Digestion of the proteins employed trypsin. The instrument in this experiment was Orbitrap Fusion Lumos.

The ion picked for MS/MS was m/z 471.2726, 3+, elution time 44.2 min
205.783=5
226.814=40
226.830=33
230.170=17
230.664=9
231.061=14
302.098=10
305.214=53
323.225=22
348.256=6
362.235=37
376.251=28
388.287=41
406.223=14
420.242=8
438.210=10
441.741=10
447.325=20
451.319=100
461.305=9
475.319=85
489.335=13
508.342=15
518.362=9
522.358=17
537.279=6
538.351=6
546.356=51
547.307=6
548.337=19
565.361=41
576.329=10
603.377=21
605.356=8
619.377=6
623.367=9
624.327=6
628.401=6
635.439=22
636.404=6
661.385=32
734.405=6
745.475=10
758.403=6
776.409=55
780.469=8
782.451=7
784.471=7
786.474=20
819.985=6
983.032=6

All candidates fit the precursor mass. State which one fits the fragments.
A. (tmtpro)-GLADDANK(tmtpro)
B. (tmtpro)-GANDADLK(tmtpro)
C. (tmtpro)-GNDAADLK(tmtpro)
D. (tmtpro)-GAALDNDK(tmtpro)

(tmtpro)-GLADDANK(tmtpro), candidate A.

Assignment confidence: confident
Assigned peaks: 451.319 y1, 475.319 b2, 776.409 b5, 305.214 tag ion, 546.356 b3, 565.361 y2, 362.235 b1, 661.385 b4, 447.325 a2, 548.337 y2-NH3, 231.061 internal DD, 302.098 internal ADD, 518.362 a3, 636.404 y3, 758.403 b5-H2O, 734.405 y4-NH3, 619.377 y3-NH3